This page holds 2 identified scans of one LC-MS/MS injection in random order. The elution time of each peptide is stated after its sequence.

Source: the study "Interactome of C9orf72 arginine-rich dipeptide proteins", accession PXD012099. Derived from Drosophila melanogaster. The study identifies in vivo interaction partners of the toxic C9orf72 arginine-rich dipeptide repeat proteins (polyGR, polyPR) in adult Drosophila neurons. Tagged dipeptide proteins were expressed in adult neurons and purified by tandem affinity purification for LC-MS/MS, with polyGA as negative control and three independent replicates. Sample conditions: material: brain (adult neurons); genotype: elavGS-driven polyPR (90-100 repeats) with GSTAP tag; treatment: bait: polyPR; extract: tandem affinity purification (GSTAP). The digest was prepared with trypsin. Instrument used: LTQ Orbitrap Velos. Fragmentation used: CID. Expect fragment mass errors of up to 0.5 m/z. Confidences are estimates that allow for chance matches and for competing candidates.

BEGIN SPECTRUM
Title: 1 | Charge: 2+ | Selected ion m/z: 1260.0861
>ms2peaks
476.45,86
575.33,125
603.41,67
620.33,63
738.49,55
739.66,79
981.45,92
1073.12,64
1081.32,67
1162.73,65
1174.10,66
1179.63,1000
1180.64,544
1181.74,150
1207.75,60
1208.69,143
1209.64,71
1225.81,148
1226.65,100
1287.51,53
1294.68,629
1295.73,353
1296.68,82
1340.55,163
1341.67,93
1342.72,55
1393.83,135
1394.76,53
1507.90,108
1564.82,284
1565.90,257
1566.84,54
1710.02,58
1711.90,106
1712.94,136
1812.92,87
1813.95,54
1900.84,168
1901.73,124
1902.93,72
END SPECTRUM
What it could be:
#1 SNFGDVSTFGNVDPTNEYVISTR (0.99)
Assigned peaks:
y4	476.45
y5 +V	575.33
y6 +Y	738.49
y8 +NE	981.45
y10 +PT	1179.63
y11 +D	1294.68
y12 +V	1393.83
y13 +N	1507.90
y14 +G	1564.82
y15 +F	1711.90
y16 +T	1812.92
b6	620.33
b12	1225.81
b13 +D	1340.55
y10-NH3	1162.73
b6-NH3	603.41
b12-NH3	1208.69
y10 13C	1180.64
b12-NH3 13C	1209.64
b12 13C	1226.65
y11 13C	1295.73
b13 13C	1341.67
y12 13C	1394.76
y14 13C	1565.90
y15 13C	1712.94
y16 13C	1813.95
Eluted at 69.5 min

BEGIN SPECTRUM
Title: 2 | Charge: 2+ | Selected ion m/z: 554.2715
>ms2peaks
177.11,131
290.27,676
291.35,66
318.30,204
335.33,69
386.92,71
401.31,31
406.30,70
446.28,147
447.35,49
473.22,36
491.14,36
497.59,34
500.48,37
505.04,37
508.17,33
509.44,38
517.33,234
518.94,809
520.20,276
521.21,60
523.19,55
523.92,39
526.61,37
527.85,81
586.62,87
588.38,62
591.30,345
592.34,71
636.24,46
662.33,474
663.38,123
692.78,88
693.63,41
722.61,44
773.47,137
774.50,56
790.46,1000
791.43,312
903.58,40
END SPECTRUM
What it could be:
#1 (+57.02)-FLQAANAC(+57.02)R (0.90)
Assigned peaks:
y2 +C(+57.02)R	335.33
y3 +A	406.30
y4 +N	520.20
y5 +A	591.30
y6 +A	662.33
y7 +Q	790.46
y8 +L	903.58
b2 +(+57.02)-FL	318.30
b3 +Q	446.28
b4 +A	517.33
b5 +A	588.38
b7 +NA	773.47
a1	177.11
a2	290.27
b3 13C	447.35
y4 13C	521.21
y5 13C	592.34
y6 13C	663.38
b7 13C	774.50
y7 13C	791.43
Eluted at 36.3 min